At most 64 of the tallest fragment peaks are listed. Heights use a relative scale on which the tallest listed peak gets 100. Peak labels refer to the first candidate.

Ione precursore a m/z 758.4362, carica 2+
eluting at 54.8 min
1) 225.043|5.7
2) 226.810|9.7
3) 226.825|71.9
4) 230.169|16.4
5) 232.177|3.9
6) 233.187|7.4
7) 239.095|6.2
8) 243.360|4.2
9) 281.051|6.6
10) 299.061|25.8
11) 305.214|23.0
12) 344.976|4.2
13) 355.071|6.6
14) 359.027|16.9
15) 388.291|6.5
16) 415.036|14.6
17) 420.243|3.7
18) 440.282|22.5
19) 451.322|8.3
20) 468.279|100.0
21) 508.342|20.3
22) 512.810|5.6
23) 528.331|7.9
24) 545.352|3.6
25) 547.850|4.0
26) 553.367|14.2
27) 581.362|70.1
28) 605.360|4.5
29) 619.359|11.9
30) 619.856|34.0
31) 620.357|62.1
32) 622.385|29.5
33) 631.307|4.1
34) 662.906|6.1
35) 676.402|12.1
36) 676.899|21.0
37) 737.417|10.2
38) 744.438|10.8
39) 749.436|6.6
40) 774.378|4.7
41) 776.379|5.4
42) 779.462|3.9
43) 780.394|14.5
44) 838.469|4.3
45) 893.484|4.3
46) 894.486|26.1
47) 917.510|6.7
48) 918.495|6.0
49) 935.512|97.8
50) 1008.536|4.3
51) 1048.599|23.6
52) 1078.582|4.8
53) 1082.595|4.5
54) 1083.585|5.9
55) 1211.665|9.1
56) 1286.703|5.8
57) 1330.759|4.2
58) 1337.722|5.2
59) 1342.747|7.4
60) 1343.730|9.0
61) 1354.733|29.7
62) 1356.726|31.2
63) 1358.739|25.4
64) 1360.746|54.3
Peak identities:
- y1, 451.322
- y2, 508.342
- y3, 622.385
- y4, 737.417
- y5, 838.469
- y6, 935.512
- y7, 1048.599
- b1, 468.279
- b2, 581.362
- b4, 779.462
- b5, 894.486
- b6, 1008.536
- y3-NH3, 605.360
- y6-H2O, 917.510
- y6-NH3, 918.495
- a1, 440.282
- a2, 553.367
- p-H2O(2+), 749.436
- cleaved tag, 305.214
Best hit: (tmtpro)-YLPTDNGK(tmtpro)
Certainty: confident, 99%
Elemental formula: C56[13C]14H112N12[15N]4O20; Precursor mass error: -0.8 ppm; Share of listed intensity explained: 44%; Residues whose order the peaks leave open: none

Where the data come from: Proteolysis: trypsin. Measurements were performed with Orbitrap Fusion Lumos as the instrument.